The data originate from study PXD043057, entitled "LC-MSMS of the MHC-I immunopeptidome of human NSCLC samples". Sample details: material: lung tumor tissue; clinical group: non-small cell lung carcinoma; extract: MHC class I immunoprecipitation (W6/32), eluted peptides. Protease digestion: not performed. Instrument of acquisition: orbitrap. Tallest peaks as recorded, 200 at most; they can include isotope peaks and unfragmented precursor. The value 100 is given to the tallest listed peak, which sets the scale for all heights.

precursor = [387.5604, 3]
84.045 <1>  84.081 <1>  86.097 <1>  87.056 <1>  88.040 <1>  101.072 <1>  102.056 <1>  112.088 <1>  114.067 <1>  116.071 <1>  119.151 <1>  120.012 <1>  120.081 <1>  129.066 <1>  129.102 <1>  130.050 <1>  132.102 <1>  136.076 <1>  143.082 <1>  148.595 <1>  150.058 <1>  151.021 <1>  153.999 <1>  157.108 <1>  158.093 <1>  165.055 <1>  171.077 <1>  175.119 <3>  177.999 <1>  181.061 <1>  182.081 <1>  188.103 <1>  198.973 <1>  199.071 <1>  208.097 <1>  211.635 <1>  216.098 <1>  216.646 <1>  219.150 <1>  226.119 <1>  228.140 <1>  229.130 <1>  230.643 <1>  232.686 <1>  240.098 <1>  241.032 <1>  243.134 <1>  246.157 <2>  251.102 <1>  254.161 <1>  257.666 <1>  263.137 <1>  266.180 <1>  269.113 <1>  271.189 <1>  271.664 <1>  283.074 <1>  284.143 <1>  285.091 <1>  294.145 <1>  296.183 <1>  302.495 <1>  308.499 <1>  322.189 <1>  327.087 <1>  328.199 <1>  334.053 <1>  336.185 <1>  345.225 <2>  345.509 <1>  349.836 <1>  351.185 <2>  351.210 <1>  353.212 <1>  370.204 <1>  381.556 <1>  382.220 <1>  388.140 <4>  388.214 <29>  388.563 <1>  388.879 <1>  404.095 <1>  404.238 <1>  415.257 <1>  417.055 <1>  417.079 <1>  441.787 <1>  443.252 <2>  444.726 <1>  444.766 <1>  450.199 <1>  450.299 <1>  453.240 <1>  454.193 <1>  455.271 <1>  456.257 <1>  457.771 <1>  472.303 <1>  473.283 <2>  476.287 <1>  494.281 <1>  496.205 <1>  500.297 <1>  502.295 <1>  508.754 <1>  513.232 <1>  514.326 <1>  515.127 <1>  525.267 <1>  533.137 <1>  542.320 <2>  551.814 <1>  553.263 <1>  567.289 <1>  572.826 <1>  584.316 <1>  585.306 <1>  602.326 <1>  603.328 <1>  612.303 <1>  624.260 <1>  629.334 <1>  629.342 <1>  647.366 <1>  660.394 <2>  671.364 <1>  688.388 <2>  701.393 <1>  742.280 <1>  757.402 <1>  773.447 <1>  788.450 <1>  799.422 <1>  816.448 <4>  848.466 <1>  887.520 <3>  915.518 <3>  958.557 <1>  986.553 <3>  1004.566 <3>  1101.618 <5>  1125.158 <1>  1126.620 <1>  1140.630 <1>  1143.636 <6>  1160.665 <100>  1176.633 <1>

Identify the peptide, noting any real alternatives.
* RRFVEQVAR	very high

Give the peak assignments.
E-H2O immonium = 84.045 | Q immonium = 101.072 | E immonium = 102.056 | R-NH3 immonium = 112.088 | F immonium = 120.081 | b(2)-NH3(2+) = 148.595 | b(2)(2+) = 157.108 | y(1)-NH3 = 158.093 | y(1) = 175.119 | y(2)-NH3 = 229.130 | b(3)(2+) = 230.643 | y(2) = 246.157 | b(4)-NH3(2+) = 271.664 | b(2)-NH3 = 296.183 | y(3)-NH3 = 328.199 | b(5)-NH3(2+) = 336.185 | y(3) = 345.225 | precursor-H2O(3+) = 381.556 | b(3)-NH3 = 443.252 | y(4)-H2O = 455.271 | y(4)-NH3 = 456.257 | y(4) = 473.283 | b(4)-NH3 = 542.320 | y(5)-H2O = 584.316 | y(5) = 602.326 | y(5)+i = 603.328 | a(5) = 660.394 | b(5)-NH3 = 671.364 | b(5) = 688.388 | y(6) = 701.393 | a(6) = 788.450 | b(6)-NH3 = 799.422 | b(6) = 816.448 | y(7) = 848.466 | a(7) = 887.520 | b(7) = 915.518 | a(8) = 958.557 | b(8) = 986.553 | y(8) = 1004.566 | precursor = 1160.665

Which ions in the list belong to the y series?
y1, y2, y3, y4, y5, y6, y7 and y8.